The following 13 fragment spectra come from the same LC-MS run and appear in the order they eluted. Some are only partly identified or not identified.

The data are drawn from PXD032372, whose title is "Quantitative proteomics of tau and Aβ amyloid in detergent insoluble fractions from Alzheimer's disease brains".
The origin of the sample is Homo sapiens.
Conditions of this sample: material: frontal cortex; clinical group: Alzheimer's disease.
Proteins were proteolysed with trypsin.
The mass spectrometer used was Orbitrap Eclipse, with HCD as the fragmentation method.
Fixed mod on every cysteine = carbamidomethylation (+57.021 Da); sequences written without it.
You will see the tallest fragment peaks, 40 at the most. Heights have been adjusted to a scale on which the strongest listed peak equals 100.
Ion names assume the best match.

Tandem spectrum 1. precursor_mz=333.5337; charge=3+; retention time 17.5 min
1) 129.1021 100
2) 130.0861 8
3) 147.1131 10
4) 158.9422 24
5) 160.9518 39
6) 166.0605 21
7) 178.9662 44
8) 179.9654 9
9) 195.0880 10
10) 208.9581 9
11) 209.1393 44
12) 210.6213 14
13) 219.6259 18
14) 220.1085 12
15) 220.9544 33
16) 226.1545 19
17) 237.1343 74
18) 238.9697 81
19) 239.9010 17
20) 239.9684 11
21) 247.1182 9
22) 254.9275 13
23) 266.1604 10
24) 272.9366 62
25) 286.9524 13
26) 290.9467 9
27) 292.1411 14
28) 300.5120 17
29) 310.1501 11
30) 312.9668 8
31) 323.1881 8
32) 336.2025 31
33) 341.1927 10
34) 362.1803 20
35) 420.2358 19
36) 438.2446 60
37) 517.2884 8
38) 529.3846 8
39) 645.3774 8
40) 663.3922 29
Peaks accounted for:
mz,ion
147.1131,y1 +K
341.1927,y3 +GH
438.2446,y4 +P
219.6259,y4^2
663.3922,y6 +PK
300.5120,y8^3 +HV
237.1343,b2 +VH
336.2025,b3 +V
129.1021,y1-H2O
130.0861,y1-NH3
266.1604,y2-H2O
420.2358,y4-H2O
209.1393,a2
292.1411,PGH internal
517.2884,PKPGH internal
Assignment: VHVPKPGHK
How sure: secure
Next best: none found
PTMs: none
Cleavage: one end was not made by the enzyme

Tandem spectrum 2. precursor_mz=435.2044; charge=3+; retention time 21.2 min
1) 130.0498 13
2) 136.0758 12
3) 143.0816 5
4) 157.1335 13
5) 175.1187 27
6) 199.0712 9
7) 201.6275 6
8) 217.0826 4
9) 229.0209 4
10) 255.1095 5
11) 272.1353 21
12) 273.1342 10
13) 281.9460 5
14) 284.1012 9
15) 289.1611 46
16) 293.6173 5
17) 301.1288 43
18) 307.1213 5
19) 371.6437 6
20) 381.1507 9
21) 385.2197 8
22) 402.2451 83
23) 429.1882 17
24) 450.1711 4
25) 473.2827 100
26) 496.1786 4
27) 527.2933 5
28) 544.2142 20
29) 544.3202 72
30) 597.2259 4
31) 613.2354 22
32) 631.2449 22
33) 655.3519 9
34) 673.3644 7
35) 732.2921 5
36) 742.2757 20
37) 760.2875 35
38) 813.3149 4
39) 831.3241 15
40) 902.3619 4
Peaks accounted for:
mz,ion
175.1187,y1 +R
289.1611,y2 +N
402.2451,y3 +I
201.6275,y3^2
473.2827,y4 +A
544.3202,y5 +A
673.3644,y6 +E
301.1288,b2 +YH
429.1882,b3 +Q
544.2142,b4 +D
631.2449,b5 +S
760.2875,b6 +E
831.3241,b7 +A
902.3619,b8 +A
272.1353,y2-NH3
385.2197,y3-NH3
527.2933,y5-NH3
655.3519,y6-H2O
613.2354,b5-H2O
307.1213,b5-H2O^2
742.2757,b6-H2O
371.6437,b6-H2O^2
813.3149,b7-H2O
273.1342,a2
732.2921,a6
143.0816,AA internal
199.0712,SE-H2O internal
217.0826,SE internal
381.1507,HQD internal
136.0758,Y immonium
Assignment: YHQDSEAAINR
How sure: secure
Next best: none found
PTMs: none
Cleavage: one end was not made by the enzyme

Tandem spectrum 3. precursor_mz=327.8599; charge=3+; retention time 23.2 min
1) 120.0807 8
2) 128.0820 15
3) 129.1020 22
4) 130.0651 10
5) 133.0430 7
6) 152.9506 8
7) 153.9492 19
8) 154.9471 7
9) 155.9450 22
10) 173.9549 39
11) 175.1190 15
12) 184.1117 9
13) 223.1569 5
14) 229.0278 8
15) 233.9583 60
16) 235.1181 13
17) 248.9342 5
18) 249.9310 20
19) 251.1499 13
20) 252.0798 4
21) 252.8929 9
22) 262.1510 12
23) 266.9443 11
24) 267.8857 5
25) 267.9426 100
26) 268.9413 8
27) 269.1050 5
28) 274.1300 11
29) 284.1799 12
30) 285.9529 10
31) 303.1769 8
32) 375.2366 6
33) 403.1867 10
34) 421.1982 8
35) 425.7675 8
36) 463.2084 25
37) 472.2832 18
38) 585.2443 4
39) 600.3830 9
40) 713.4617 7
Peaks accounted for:
mz,ion
175.1190,y1 +R
262.1510,y2 +S
375.2366,y3 +I
472.2832,y4 +P
600.3830,y5 +K
713.4617,y6 +L
425.7675,y7^2 +H
284.1799,y7^3
269.1050,b2 +MH
Assignment: MHLKPISR
How sure: probable
Next best: none found
PTMs: none
Cleavage: one end was not made by the enzyme

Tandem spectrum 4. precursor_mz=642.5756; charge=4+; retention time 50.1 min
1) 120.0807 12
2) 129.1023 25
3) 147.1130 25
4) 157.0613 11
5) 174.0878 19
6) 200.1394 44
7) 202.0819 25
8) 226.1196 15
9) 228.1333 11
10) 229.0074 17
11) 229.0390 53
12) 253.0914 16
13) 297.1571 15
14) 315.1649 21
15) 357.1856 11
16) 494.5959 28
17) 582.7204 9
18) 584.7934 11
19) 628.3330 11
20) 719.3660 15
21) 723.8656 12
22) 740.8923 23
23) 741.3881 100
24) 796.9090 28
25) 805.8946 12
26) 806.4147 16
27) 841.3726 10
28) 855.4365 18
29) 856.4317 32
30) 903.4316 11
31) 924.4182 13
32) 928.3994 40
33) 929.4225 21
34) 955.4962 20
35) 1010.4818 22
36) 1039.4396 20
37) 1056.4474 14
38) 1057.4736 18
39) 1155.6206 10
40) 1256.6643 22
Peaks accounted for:
mz,ion
147.1130,y1 +K
719.3660,y7
856.4317,y8 +H
955.4962,y9 +V
1155.6206,y11 +TV
1256.6643,y12 +T
741.3881,y14^2 +PQ
494.5959,y14^3
357.1856,b7^2
129.1023,y1-H2O
796.9090,y15-H2O^2
Assignment: KSSSSVHLMEPQTTVVHN[Deamidated]ATDGIK
How sure: favoured
Next best: none found

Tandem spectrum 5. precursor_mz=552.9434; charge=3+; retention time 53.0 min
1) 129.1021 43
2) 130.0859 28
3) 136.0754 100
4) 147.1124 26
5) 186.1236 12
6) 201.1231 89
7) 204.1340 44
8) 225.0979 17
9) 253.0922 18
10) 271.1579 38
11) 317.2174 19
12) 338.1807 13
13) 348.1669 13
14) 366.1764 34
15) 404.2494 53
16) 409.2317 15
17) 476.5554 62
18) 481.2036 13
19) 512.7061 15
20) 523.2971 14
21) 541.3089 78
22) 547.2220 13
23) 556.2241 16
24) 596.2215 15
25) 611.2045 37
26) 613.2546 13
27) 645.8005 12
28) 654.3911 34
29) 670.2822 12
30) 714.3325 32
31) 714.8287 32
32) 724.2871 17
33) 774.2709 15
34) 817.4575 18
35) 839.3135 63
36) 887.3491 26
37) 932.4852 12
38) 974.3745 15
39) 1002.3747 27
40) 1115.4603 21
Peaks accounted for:
mz,ion
147.1124,y1 +K
404.2494,y3 +EK
611.2045,b5
724.2871,b6 +I
839.3135,b7 +D
129.1021,y1-H2O
130.0859,y1-NH3
Assignment: DQDDHIDWLLEKK isolated at M+2
How sure: favoured
Next best: none found

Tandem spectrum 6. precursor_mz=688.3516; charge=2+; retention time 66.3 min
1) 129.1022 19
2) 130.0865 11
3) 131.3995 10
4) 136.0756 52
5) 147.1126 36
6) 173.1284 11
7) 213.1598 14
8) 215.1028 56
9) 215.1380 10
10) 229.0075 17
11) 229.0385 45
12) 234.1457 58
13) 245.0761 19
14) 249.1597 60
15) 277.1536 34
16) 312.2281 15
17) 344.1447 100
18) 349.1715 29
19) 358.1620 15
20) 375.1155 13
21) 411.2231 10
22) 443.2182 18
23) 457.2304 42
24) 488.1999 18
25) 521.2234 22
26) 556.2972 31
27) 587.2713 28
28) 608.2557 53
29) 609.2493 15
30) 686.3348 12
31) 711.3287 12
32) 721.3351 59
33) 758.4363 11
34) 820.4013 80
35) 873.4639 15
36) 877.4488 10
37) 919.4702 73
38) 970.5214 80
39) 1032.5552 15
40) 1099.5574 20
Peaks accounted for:
mz,ion
147.1126,y1 +K
234.1457,y2 +S
349.1715,y3 +N[Deamidated]
521.2234,y5 +GD
608.2557,y6 +S
721.3351,y7 +L
820.4013,y8 +V
919.4702,y9 +V
1032.5552,y10 +I
215.1028,b2 +VD
344.1447,b3 +E
457.2304,b4 +I
556.2972,b5 +V
129.1022,y1-H2O
130.0865,y1-NH3
213.1598,IV internal
245.0761,DE internal
312.2281,IVV internal
358.1620,DEI internal
375.1155,SGDN[Deamidated] internal
Assignment: VDEIVVLSGDN[Deamidated]SK
How sure: secure
Next best: none found
PTMs: deamidation on N11

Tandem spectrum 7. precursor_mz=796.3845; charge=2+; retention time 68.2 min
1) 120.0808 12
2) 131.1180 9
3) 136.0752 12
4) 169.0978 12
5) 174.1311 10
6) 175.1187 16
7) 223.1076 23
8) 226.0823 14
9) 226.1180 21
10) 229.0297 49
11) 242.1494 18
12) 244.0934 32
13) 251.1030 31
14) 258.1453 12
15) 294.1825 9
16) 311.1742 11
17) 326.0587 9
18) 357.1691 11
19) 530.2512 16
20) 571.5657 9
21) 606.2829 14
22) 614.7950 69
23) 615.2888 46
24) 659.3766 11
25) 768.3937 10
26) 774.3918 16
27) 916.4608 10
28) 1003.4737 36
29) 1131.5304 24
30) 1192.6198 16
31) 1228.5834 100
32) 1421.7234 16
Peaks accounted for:
mz,ion
175.1187,y1 +R
659.3766,y5
1003.4737,y8 +NDD
1131.5304,y9 +Q
1228.5834,y10 +P
614.7950,y10^2
251.1030,b2 +SY
606.2829,y10-NH3^2
223.1076,a2
226.1180,PQ internal
136.0752,Y immonium
Assignment: SYIPQNDDELELR
How sure: secure
Next best: none found
PTMs: none
Cleavage: one end was not made by the enzyme

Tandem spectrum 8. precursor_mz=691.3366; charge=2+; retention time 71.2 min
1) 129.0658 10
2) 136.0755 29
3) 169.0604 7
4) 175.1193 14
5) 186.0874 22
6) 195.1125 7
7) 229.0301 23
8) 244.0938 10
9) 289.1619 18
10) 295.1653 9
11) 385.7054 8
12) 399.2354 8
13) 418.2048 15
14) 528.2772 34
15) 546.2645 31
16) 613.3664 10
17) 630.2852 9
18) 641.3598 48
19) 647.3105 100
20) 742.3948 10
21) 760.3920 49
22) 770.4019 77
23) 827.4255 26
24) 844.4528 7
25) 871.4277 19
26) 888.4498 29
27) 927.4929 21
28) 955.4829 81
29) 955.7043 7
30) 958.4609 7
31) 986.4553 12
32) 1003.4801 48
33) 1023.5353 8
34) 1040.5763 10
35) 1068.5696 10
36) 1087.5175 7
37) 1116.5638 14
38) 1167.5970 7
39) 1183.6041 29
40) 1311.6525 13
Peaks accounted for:
mz,ion
295.1653,y2 +YL
630.2852,b6
958.4609,b10
1087.5175,b11 +E
136.0755,Y immonium
Assignment: KM[Oxidation]GAPESGLAEYL
How sure: outside chance
Next best: none found

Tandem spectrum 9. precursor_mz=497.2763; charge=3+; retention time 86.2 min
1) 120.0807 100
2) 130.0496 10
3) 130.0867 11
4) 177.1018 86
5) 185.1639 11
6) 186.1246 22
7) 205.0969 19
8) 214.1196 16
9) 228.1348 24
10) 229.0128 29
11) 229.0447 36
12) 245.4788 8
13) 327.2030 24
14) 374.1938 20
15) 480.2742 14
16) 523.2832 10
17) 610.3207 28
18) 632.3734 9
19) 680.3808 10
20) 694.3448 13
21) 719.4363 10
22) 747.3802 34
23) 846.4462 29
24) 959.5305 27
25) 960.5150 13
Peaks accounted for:
mz,ion
523.2832,y5
610.3207,y6 +S
747.3802,y7 +H
374.1938,y7^2
846.4462,y8 +V
959.5305,y9 +I
480.2742,y9^2
205.0969,b2 +GF
130.0867,y1-NH3
177.1018,a2
186.1246,NV-CO internal
214.1196,NV internal
228.1348,LN internal
327.2030,LNV internal
120.0807,F immonium
Assignment: GFLNVIVHSATGFK
How sure: probable
Next best: none found
PTMs: none
Cleavage: one end was not made by the enzyme

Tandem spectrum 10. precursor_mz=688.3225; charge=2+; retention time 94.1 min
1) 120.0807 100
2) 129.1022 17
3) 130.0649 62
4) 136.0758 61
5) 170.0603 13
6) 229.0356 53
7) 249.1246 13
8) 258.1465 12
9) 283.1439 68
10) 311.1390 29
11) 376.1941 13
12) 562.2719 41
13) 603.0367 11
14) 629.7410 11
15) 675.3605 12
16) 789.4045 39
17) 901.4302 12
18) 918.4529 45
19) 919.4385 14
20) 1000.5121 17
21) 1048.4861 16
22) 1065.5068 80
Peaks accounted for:
mz,ion
376.1941,y3 +SRN
562.2719,y4 +W
675.3605,y5 +L
789.4045,y6 +N
918.4529,y7 +E
1065.5068,y8 +F
311.1390,b2 +FY
901.4302,y7-NH3
1048.4861,y8-NH3
283.1439,a2
120.0807,F immonium
136.0758,Y immonium
Assignment: FYFENLWSRN
How sure: secure
Next best: none found
PTMs: none
Cleavage: one end was not made by the enzyme

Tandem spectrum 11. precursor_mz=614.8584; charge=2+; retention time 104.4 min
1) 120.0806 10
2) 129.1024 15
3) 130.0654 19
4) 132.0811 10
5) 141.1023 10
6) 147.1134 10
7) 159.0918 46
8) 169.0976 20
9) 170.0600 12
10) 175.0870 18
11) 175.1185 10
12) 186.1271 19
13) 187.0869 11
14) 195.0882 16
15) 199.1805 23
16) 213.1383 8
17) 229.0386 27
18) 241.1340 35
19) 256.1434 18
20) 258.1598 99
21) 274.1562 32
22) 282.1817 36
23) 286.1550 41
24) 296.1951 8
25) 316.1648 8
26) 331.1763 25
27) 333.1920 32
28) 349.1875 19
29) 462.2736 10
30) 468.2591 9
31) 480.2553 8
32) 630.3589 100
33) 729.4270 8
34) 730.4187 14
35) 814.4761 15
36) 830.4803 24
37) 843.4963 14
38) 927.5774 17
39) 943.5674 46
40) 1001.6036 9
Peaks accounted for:
mz,ion
147.1134,y1 +K
349.1875,y2 +W[Oxidation]
462.2736,y3 +I
630.3589,y5 +PA
729.4270,y6 +V
830.4803,y7 +T
943.5674,y8 +I
286.1550,b2 +WV
129.1024,y1-H2O
331.1763,y2-H2O
258.1598,a2
141.1023,PA-CO internal
169.0976,PA internal
282.1817,PAI internal
316.1648,IW[Oxidation] internal
159.0918,W immonium
Assignment: WVITVPAIW[Oxidation]K
How sure: favoured
Next best: WVLTVPAIW[Oxidation]K [outside chance]

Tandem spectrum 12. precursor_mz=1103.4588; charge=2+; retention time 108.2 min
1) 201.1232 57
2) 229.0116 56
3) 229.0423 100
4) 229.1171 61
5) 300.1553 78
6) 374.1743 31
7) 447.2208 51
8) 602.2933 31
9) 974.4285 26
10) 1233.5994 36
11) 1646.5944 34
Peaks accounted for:
mz,ion
1646.5944,y14
229.1171,b2 +DI
300.1553,b3 +A
447.2208,b4 +F
201.1232,a2
Assignment: DIAFIMDDFQHAMSDSEAY
How sure: uncertain
Next best: none found

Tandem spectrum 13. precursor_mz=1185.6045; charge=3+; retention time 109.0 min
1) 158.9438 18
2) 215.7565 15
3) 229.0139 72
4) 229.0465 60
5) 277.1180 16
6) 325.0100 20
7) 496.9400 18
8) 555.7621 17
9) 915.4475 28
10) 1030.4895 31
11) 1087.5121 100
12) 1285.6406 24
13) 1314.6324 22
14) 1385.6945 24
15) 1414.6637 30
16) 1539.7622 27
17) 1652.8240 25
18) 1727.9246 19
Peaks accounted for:
mz,ion
915.4475,y8
1030.4895,y9 +N[Deamidated]
1087.5121,y10 +G
1285.6406,y12 +VV
1414.6637,y13 +E
1314.6324,b12
1539.7622,b15 +PAG
1652.8240,b16 +I
277.1180,FE internal
Assignment: SLDDIDLSALRDPAGIFELVEVVGN[Deamidated]GTYGQVYK
How sure: probable
Next best: none found
PTMs: deamidation on N25